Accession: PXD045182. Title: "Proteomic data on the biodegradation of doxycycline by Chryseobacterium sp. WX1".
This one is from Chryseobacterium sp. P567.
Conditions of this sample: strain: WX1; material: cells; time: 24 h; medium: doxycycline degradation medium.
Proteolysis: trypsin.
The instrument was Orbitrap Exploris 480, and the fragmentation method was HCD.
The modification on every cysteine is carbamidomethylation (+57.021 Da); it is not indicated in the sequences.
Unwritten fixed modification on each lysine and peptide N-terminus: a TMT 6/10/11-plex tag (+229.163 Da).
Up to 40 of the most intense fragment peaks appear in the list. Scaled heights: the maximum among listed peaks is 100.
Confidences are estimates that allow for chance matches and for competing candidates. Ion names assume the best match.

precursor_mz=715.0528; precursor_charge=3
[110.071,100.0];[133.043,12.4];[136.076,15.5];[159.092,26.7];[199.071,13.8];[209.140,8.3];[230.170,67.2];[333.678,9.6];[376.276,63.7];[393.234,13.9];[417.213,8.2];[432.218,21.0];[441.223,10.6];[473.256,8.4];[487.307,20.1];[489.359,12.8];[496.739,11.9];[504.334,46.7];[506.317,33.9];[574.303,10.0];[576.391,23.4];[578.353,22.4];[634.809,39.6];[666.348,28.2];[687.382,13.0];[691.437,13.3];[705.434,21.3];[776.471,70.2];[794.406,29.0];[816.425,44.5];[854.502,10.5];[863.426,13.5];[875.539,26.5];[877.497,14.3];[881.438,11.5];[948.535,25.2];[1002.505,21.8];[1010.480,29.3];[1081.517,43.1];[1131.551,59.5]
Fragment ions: Imm-H (110.071), y(5) (776.471), cleaved tag (230.170), y(1) (376.276), b(7) (1131.551), b(5) (816.425), b(8)^2 (634.809), Imm-W (159.092), y(6) (875.539), y(3) (576.391), b(6) (1002.505), y(4) (705.434), b(4) (687.382), y(2) (489.359), b(3) (574.303), b(2) (473.256)
Possible peptides:
  QDTIEWEHVAESLK (confidence 99%)
Elemental formula: C90[13C]8H153N21[15N]2O30; Calculated monoisotopic mass: 2142.1363 Da; Intensity explained: 57%; Cleavages seen: 12 of 13; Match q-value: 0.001; Protein match: NifU family protein (EU348_05985, A0A411DK67); Protein positions: 66-79; Neutral mass: 2142.137 Da